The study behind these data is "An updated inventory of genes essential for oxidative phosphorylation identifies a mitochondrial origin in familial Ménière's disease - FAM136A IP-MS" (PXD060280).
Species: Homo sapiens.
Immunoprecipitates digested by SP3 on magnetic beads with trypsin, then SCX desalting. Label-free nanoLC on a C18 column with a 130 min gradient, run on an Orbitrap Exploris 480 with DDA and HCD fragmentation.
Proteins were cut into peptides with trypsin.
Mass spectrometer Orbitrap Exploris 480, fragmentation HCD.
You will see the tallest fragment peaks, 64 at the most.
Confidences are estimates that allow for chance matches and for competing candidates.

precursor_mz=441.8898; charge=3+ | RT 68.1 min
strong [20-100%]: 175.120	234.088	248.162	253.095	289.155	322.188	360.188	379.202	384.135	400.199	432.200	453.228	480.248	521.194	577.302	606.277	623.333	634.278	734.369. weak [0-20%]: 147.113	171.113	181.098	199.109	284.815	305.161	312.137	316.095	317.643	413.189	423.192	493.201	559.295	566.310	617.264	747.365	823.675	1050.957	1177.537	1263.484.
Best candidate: DHMHLIPTMTK (confidence 0.99)
Calculated monoisotopic mass: 1322.6475 Da; Error: +0.0 ppm; Matched intensity: 49%; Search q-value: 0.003; Protein match: Protein FAM136A (FAM136A, Q96C01); Observed mass: 1322.648 Da; Cleavage: one end was not made by the enzyme; Residues whose order the peaks leave open: D1-H2
Peak labels: 521.194 -> b(4), 577.302 -> y(5), 634.278 -> b(5), 248.162 -> y(2), 289.155 -> y(5)^2, 384.135 -> b(3), 480.248 -> y(4), 253.095 -> b(2), 379.202 -> y(3), 493.201 -> a(4), 147.113 -> y(1), 181.098 -> y(3)-H2O^2, 171.113 -> int(PT-CO), 559.295 -> y(5)-H2O, 199.109 -> int(PT), 747.365 -> b(6), 317.643 -> b(5)^2, 1177.537 -> b(10)